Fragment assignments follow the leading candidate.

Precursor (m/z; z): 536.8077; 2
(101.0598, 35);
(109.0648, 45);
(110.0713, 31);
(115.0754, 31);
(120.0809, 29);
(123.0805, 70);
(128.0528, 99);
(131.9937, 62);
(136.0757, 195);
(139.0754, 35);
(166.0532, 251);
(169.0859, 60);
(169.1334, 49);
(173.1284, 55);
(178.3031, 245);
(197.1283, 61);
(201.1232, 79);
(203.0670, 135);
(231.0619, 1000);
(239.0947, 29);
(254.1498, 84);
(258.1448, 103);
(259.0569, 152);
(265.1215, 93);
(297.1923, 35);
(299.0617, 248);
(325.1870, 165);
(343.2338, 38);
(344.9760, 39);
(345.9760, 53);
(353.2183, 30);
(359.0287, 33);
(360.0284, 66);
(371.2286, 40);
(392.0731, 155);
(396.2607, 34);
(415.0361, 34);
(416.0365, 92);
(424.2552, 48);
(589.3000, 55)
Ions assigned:
| m/z | ion |
|---|---|
| 166.0532 | y1 |
| 265.1215 | y2 |
| 589.3000 | y6 |
| 201.1232 | b2 |
| 371.2286 | b4 |
| 353.2183 | b4-18 |
| 173.1284 | a2 |
| 343.2338 | a4 |
Candidate: ISLGLPVGAVM[Oxidation]
Probability correct: 80%
Alternatives: anything else 20%

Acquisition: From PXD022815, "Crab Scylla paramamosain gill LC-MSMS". The sample was sourced from Scylla paramamosain. Cleaved with trypsin. The instrument was Orbitrap Fusion Lumos, and the fragmentation method was HCD.